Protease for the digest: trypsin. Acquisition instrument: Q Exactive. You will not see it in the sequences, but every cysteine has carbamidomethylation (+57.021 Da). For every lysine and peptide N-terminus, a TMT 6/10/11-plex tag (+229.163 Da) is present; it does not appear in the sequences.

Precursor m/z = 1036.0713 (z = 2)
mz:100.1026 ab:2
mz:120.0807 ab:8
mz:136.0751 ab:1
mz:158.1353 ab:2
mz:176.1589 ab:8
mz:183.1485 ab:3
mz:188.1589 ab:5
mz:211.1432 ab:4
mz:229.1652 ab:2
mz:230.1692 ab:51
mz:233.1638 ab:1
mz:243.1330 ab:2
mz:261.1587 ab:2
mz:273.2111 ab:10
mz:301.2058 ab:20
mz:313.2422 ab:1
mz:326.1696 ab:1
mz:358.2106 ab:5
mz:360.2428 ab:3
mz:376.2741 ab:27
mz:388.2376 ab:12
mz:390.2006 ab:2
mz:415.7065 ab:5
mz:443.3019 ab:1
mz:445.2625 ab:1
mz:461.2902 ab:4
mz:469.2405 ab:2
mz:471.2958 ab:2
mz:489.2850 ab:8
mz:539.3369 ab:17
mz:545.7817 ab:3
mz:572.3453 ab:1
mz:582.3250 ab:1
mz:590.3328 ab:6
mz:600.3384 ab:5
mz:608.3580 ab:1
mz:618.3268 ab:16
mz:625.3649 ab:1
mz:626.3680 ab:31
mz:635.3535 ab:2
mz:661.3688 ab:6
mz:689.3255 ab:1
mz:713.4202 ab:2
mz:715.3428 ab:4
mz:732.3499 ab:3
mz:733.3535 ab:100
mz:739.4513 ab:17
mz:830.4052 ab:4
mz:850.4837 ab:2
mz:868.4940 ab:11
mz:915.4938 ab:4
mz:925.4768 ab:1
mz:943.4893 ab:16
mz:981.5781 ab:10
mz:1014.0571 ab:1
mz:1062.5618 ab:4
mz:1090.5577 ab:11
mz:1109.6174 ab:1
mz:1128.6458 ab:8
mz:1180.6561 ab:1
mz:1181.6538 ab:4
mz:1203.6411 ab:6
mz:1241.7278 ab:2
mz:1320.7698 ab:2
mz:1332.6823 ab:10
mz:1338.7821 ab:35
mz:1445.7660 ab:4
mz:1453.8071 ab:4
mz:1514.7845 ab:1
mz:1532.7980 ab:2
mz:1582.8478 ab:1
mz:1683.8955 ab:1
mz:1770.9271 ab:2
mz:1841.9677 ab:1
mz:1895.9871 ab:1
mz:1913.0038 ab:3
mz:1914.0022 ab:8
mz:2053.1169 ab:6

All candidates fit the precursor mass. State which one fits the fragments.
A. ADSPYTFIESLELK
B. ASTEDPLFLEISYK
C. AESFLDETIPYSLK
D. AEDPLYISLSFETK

B = ASTEDPLFLEISYK.

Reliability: confident
Fragment matches:
120.08: immonium F
136.08: immonium Y
183.15: internal PL-CO
211.14: internal PL
230.17: cleaved tag
233.16: internal LF-CO
243.13: internal LE
261.16: internal LF
273.21: a1
301.21: b1
326.17: internal DPL
358.21: internal PLF
360.24: a2
376.27: y1
388.24: b2
390.20: internal FLE
461.29: a3
471.30: internal PLFL
489.29: b3
539.34: y2
590.33: a4
600.34: internal PLFLE
608.36: y3-H2O
618.33: b4
626.37: y3
713.42: internal PLFLEI
715.34: b5-H2O
733.35: b5
739.45: y4
830.41: b6
850.48: y5-H2O
868.49: y5
915.49: a7
925.48: b7-H2O
943.49: b7
981.58: y6
1062.56: a8
1090.56: b8
1128.65: y7
1203.64: b9
1241.73: y8
1320.77: y9-H2O
1332.68: b10
1338.78: y9
1445.77: b11
1453.81: y10
1514.78: b12-H2O
1532.80: b12
1582.85: y11
1683.90: y12
1770.93: y13